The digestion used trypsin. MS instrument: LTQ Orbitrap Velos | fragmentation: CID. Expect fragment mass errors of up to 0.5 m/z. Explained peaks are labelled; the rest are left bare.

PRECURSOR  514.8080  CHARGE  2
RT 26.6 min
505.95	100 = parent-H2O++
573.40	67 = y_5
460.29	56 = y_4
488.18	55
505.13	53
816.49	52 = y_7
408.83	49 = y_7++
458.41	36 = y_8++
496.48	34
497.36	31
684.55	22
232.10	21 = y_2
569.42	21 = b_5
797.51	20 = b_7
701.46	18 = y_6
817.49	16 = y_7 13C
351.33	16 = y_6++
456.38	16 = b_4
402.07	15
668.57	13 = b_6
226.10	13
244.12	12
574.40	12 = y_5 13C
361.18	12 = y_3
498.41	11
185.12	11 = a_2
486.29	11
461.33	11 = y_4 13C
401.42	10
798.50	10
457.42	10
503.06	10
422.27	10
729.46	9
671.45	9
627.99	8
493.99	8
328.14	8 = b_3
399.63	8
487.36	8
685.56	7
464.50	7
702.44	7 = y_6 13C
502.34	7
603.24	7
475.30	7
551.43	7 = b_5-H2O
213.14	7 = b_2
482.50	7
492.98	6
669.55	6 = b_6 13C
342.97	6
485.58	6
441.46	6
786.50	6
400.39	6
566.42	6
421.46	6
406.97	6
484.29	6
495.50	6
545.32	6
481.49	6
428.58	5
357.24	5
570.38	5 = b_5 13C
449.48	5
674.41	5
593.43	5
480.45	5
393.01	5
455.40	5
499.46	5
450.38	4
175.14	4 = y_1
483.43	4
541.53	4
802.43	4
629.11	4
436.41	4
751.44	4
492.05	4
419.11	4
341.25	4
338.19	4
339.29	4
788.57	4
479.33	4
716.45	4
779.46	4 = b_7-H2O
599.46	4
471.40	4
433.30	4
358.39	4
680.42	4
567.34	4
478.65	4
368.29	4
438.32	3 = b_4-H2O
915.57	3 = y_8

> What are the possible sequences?
IVDKIVEGR
Conf.: very high

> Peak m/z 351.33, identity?
m/z 351.33 is labelled y_6++, which refers to the last 6 residues (KIVEGR), charge 2+.

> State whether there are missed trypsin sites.
Missed after K4; count 1.

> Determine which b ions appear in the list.
b2, b3, b4, b5, b6 and b7.